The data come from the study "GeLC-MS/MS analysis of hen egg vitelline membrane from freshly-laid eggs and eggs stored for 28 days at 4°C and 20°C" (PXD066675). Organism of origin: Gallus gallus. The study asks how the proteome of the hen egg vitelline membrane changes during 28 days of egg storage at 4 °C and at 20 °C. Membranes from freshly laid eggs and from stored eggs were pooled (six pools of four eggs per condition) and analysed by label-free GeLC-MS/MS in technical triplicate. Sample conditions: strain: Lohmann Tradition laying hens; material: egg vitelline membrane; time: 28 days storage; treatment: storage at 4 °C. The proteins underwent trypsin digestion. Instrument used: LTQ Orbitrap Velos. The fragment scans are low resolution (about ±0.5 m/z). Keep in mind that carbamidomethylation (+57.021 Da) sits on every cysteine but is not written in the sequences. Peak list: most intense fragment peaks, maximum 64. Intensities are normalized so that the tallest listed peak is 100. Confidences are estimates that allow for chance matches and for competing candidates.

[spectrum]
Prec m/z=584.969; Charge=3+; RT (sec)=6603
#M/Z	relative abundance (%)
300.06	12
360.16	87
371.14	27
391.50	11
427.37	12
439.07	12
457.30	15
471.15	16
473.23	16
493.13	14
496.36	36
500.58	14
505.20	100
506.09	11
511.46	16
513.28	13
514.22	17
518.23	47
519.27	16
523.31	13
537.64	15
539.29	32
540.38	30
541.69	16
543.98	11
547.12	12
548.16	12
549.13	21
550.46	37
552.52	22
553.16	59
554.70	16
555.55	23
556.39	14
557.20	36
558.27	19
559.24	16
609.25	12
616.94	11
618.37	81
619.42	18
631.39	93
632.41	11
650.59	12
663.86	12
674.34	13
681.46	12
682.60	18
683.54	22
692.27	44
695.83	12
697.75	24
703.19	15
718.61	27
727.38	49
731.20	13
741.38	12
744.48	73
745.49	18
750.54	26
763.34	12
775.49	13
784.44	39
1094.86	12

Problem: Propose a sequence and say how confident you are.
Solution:
1) ADIAFLIDGSYNIGQR, firm

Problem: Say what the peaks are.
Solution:
y3+ 360.16
b4+ 371.14
y4+ 473.23
y9++ 505.20
b5+ 518.23
b5+ isotope 519.27
y11++ 618.37
b6+ 631.39
b6+ isotope 632.41
y12++ 692.27
y13++ 727.38
b7+ 744.48
b7+ isotope 745.49
y6+ 750.54